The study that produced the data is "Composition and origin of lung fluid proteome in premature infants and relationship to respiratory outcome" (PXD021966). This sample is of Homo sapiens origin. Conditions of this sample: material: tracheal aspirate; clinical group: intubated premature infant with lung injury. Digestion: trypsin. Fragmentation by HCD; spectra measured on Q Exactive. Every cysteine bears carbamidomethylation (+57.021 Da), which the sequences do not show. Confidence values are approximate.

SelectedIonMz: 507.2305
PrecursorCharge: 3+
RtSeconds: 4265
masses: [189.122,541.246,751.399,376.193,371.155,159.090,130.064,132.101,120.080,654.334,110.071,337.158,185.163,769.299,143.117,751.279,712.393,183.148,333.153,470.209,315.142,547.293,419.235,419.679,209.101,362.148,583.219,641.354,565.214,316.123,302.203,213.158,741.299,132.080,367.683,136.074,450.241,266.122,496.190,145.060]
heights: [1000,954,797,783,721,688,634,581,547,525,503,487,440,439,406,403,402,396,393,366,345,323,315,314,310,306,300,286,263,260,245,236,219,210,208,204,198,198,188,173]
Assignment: DGWHSWPIAHQW
Conf.: high, 99%
Molecular formula: C73H90N20O17; Precursor error: -6.3 ppm; Bond coverage: 7 of 11; Protein: Hemopexin (HPX, P02790); Stretches of unproven order: D1-H4, Q11-W12
Marked peaks: immonium H (110.071) | a2+ (145.060) | immonium W (159.090) | AH internal (209.101) | HQ internal (266.122) | y2-H2O+ (315.142) | y2-NH3+ (316.123) | y2+ (333.153) | AHQ internal (337.158) | y6-NH3++ (367.683) | y6++ (376.193) | PIAH internal (419.235) | IAHQ internal (450.241) | y3+ (470.209) | b4+ (496.190) | y4+ (541.246) | PIAHQ internal (547.293) | b5-H2O+ (565.214) | b5+ (583.219) | y5+ (654.334) | a6+ (741.299) | b6-H2O+ (751.279) | y6+ (751.399) | b6+ (769.299)